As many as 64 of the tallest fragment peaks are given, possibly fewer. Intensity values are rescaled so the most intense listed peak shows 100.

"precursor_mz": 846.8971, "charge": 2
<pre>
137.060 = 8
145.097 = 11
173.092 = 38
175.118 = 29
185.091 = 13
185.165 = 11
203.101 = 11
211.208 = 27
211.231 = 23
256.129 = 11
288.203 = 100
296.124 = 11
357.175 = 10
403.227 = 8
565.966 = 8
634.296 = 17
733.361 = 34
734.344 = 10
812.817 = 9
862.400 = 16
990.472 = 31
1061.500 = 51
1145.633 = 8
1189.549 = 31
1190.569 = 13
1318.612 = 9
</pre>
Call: TATTEQAQEVC(+57.02)GEIR [0.99]
PTMs: carbamidomethylation on C11 | Formula: C67H113N21O28S | Calculated mass: 1691.7785 Da | Error: +0.7 ppm | Explained intensity: 75% | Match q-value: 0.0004 | Neutral mass: 1691.780 Da
Annotation: a2 145.097; b2 173.092; y1 175.118; TT-H2O internal 185.091; TT internal 203.101; b3-H2O 256.129; y2 288.203; b4-H2O 357.175; y5 634.296; y6 733.361; y7 862.400; y8 990.472; y9 1061.500; y10 1189.549; y11 1318.612

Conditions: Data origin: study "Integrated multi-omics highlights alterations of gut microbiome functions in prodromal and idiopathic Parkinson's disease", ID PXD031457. Multi-omics study (metagenomics, metatranscriptomics, metabolomics and metaproteomics) of fecal microbiomes from people with Parkinson's disease, people with idiopathic REM sleep behaviour disorder (a prodrome of Parkinson's disease) and healthy controls. These runs are label-free metaproteomics of stool samples, aimed at functional differences of the gut microbiome between the groups. Sample conditions: organism: human gut metagenome; material: feces. Peptides were generated by digestion with trypsin. The data come from Q Exactive HF.